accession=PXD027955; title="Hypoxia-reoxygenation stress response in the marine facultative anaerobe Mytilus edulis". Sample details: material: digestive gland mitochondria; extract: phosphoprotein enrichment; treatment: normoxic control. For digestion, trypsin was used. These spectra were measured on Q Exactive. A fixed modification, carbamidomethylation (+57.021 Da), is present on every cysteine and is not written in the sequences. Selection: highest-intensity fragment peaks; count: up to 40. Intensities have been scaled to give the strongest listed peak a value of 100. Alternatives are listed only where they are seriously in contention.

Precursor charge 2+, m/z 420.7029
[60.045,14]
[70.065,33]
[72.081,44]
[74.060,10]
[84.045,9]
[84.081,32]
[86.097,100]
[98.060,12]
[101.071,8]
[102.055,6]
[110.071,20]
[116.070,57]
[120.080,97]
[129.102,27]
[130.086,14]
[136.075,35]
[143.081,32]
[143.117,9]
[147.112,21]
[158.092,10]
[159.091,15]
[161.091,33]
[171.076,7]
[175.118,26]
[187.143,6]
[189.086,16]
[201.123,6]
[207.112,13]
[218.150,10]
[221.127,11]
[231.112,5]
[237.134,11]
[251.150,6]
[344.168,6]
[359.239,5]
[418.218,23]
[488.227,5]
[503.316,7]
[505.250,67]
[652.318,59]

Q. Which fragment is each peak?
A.
- y1, 175.118
- y3, 418.218
- y4, 505.250
- y5, 652.318
- b2, 189.086
- y1-NH3, 158.092
- y2-NH3, 344.168
- y4-NH3, 488.227
- b2-H2O, 171.076
- a1, 60.045
- a2, 161.091
- T immonium, 74.060
- F immonium, 120.080
- W immonium, 159.091

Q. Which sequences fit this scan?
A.
- STFSGWR	99%

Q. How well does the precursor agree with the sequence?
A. The calculated m/z comes out at 420.7036, for an error of -1.6 ppm.

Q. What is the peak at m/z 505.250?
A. You are looking at y4 at m/z 505.250, which corresponds to the last 4 residues (SGWR), charge 1+.